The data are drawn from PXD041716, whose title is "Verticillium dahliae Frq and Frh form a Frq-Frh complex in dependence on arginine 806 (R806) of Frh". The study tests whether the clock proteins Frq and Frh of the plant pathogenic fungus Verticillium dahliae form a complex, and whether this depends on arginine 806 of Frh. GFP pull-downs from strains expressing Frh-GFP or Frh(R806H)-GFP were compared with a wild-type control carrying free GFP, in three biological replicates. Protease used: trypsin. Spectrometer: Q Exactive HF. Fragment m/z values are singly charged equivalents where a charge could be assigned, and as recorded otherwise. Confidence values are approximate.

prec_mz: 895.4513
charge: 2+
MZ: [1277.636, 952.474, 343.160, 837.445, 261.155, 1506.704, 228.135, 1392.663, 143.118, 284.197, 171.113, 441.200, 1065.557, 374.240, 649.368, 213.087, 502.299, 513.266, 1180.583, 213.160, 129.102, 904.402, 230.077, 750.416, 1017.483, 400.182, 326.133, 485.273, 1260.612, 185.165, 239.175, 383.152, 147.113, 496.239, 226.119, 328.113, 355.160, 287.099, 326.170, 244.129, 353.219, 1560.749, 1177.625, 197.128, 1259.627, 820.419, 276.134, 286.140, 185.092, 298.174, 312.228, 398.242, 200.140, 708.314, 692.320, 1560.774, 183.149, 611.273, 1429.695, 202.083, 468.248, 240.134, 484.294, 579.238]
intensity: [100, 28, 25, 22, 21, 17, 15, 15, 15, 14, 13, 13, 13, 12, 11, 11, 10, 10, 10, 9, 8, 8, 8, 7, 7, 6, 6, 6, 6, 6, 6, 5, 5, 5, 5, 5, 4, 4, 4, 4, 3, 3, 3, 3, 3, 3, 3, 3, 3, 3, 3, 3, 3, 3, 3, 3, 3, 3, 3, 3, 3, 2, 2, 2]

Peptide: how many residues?
Residue count: 16.

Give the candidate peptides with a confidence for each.
GLINDPDIDSTFQINK
Probability: 0.99

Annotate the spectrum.
147.11 -> y1, 261.16 -> y2, 374.24 -> y3, 502.30 -> y4, 649.37 -> y5, 750.42 -> y6, 837.45 -> y7, 952.47 -> y8, 1065.56 -> y9, 1180.58 -> y10, 1277.64 -> y11, 1392.66 -> y12, 1506.70 -> y13, 171.11 -> b2, 284.20 -> b3, 398.24 -> b4, 513.27 -> b5, 129.10 -> y1-H2O, 244.13 -> y2-NH3, 485.27 -> y4-NH3, 1259.63 -> y11-H2O, 1260.61 -> y11-NH3, 496.24 -> b5-NH3, 708.31 -> b7-NH3, 820.42 -> b8-H2O, 143.12 -> a2, 185.09 -> int. DP-CO, 200.14 -> int. IN-CO, 202.08 -> int. ND-CO, 213.09 -> int. DP, 228.14 -> int. IN, 230.08 -> int. ND, 276.13 -> int. FQ, 326.17 -> int. PDI, 328.11 -> int. DPD, 343.16 -> int. IND, 441.20 -> int. DPDI

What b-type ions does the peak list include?
b2, b3, b4 and b5.